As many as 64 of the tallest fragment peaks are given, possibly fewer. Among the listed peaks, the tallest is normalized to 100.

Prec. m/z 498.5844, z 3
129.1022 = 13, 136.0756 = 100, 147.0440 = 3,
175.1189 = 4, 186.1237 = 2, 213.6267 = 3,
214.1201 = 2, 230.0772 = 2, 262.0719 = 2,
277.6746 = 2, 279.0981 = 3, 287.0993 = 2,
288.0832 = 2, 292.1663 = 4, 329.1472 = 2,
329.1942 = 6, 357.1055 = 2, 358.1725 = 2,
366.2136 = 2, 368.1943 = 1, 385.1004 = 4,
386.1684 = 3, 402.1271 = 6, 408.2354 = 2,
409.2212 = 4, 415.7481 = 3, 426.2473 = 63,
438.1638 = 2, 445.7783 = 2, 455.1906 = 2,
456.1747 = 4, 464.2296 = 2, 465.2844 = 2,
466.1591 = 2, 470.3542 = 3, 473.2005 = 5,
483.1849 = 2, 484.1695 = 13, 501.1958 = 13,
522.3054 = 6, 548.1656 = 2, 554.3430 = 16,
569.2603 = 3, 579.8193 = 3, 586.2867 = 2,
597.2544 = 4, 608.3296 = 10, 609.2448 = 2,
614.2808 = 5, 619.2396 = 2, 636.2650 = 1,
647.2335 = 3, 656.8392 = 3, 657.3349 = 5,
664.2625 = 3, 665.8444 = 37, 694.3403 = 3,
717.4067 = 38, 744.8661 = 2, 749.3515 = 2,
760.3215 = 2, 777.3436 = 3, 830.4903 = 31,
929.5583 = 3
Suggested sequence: YN[Deamidated]GDNVIYKPPGR (tentative, 40%)
Peak annotations: 136.0756 is Imm-Y | 175.1189 is y1 | 186.1237 is int. NV-CO | 213.6267 is y4++ | 214.1201 is int. NV | 230.0772 is int. DN | 262.0719 is b2-NH3 | 277.6746 is y5++ | 279.0981 is b2 | 287.0993 is int. GDN | 288.0832 is int. N[Deamidated]GD | 292.1663 is int. YK | 329.1472 is int. DNV | 329.1942 is y3 | 386.1684 is int. GDNV | 402.1271 is int. N[Deamidated]GDN | 408.2354 is y4-H2O | 409.2212 is y4-NH3 | 415.7481 is y7++ | 426.2473 is y4 | 465.2844 is y8++ | 522.3054 is y9++ | 548.1656 is b5-NH3 | 554.3430 is y5 | 579.8193 is y10++ | 608.3296 is y11++ | 636.2650 is a6 | 647.2335 is b6-NH3 | 656.8392 is y12-H2O++ | 657.3349 is y12-NH3++ | 664.2625 is b6 | 665.8444 is y12++ | 717.4067 is y6 | 749.3515 is a7 | 760.3215 is b7-NH3 | 777.3436 is b7 | 830.4903 is y7 | 929.5583 is y8

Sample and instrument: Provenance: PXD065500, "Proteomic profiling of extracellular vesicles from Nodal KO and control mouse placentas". The specimen is from Mus musculus. Conditions of this sample: material: placental extracellular vesicles; time: embryonic day 10.5; extract: size exclusion chromatography EVs, gel band. Proteins were subjected to digestion with trypsin. The experiment used Orbitrap Fusion as its mass spectrometer.